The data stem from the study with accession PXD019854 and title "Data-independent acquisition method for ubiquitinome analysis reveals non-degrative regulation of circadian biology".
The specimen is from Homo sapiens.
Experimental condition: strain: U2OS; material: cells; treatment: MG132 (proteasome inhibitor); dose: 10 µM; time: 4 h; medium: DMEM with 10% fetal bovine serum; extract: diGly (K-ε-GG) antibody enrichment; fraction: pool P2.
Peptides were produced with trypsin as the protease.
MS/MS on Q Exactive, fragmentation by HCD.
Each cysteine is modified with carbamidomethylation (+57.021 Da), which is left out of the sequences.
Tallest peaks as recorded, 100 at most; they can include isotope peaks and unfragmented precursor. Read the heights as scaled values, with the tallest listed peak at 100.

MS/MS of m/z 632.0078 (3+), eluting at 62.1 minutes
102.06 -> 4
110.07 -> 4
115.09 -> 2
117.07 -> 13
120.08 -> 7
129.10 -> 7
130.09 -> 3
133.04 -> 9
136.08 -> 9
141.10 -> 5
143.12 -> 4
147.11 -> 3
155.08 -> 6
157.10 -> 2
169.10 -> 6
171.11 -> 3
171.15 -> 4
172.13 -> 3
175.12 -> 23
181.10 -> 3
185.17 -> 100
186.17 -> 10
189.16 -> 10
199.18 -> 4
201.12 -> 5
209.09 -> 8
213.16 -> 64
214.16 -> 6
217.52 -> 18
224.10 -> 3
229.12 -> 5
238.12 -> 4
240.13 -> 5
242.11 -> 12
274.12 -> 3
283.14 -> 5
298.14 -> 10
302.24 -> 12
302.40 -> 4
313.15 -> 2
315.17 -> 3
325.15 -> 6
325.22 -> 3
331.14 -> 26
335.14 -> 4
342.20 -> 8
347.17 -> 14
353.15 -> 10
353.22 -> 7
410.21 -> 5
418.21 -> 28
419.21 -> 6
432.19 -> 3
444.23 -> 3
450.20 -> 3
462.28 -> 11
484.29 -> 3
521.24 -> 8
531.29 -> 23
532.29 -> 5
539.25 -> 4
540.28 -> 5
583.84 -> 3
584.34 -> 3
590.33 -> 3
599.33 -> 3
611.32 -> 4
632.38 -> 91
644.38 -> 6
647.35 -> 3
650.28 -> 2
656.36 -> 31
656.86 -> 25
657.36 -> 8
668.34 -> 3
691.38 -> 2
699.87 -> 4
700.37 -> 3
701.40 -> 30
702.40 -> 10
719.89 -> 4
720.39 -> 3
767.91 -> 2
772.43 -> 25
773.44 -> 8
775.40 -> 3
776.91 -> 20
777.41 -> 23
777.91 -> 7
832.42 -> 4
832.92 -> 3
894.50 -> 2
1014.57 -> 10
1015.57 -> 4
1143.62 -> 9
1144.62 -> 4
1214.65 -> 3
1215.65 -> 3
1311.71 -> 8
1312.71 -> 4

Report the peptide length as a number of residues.
Residues: 18.

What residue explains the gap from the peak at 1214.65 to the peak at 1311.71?
The gap equals 97.06 and corresponds to proline (P), which has a residue mass of 97.05.

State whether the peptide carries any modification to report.
Yes, modified as follows: a diglycine remnant of ubiquitin on K10.

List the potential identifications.
LVEPGSPAEK(+114.04)AGLLAGDR
How sure: very strong, 99%

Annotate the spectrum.
E immonium	102.06
internal PA-CO	141.10
internal GL-CO	143.12
internal PG	155.08
internal PA	169.10
internal GL	171.11
y1	175.12
a2	185.17
a2 iso1	186.17
internal VE-CO	201.12
b2	213.16
b2 iso1	214.16
internal PGS-H2O	224.10
internal VE	229.12
internal PGS	242.11
internal PAE	298.14
internal GSPA	313.15
b3	342.20
y3	347.17
internal PGSPA	410.21
y4	418.21
y4 iso1	419.21
internal K(+114.04)AGL	484.29
y5	531.29
y5 iso1	532.29
internal PGSPAE	539.25
internal PAEK(+114.04)	540.28
internal PAEK(+114.04)A	611.32
y6	644.38
y12-H2O 2+	647.35
y12 2+	656.36
y12 2+ iso1	656.86
y12 2+ iso2	657.36
internal PAEK(+114.04)AG	668.34
y13 2+	699.87
y13 2+ iso1	700.37
y7	701.40
y7 iso1	702.40
y15-H2O 2+	767.91
y8	772.43
y8 iso1	773.44
y15 2+	776.91
y15 2+ iso1	777.41
y15 2+ iso2	777.91
y16-H2O 2+	832.42
y16-H2O 2+ iso1	832.92
y9	1014.57
y9 iso1	1015.57
y10	1143.62
y10 iso1	1144.62
y11	1214.65
y11 iso1	1215.65
y12	1311.71
y12 iso1	1312.71